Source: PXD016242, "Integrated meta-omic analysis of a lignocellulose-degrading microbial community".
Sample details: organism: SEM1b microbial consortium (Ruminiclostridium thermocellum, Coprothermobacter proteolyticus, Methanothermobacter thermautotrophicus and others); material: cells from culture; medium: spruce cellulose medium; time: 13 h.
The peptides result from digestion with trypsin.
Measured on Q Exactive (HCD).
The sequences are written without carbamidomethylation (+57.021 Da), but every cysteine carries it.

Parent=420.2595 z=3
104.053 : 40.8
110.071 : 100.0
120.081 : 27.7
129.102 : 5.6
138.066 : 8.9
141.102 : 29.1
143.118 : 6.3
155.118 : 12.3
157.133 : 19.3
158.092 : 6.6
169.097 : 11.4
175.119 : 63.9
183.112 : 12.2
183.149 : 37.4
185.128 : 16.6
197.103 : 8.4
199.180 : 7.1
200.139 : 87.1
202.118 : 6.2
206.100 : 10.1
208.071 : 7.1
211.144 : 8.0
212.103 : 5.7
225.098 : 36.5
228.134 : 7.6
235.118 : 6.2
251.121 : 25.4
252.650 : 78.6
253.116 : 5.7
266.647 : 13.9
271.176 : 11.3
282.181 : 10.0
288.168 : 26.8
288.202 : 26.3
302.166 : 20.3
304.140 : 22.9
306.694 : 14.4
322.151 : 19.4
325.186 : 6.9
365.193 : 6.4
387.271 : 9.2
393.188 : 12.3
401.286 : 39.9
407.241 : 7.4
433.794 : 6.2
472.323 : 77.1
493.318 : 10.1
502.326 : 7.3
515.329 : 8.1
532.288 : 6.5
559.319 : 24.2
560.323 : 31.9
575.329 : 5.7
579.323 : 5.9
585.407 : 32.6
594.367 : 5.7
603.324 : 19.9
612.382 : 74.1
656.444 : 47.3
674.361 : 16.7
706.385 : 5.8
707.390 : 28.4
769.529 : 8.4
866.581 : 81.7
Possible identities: {"APSHPIALALIR": "near certain"}
Chemical formula: C58H99N17O14; Calculated mass: 1257.7557 Da; Cleavages seen: 11 of 11; Observed mass: 1257.757 Da; Order not shown by the fragments: none
Marked peaks:
| m/z | ion |
|---|---|
| 110.071 | Imm-H |
| 141.102 | a2 |
| 157.133 | internal IA-CO |
| 158.092 | y1-NH3 |
| 169.097 | b2 |
| 175.119 | y1 |
| 183.149 | internal PI-CO |
| 185.128 | internal IA |
| 197.103 | internal SH-CO |
| 211.144 | internal PI |
| 225.098 | internal SH |
| 228.134 | a3 |
| 235.118 | internal HP |
| 271.176 | y2-NH3 |
| 282.181 | internal PIA |
| 288.202 | y2 |
| 302.166 | b6++ |
| 304.140 | internal PSH-H2O |
| 322.151 | internal PSH |
| 365.193 | a4 |
| 393.188 | b4 |
| 401.286 | y3 |
| 433.794 | y8++ |
| 472.323 | y4 |
| 502.326 | y9++ |
| 532.288 | internal PSHPI |
| 575.329 | a6 |
| 585.407 | y5 |
| 594.367 | y11++ |
| 603.324 | b6 |
| 656.444 | y6 |
| 674.361 | b7 |
| 769.529 | y7 |
| 866.581 | y8 |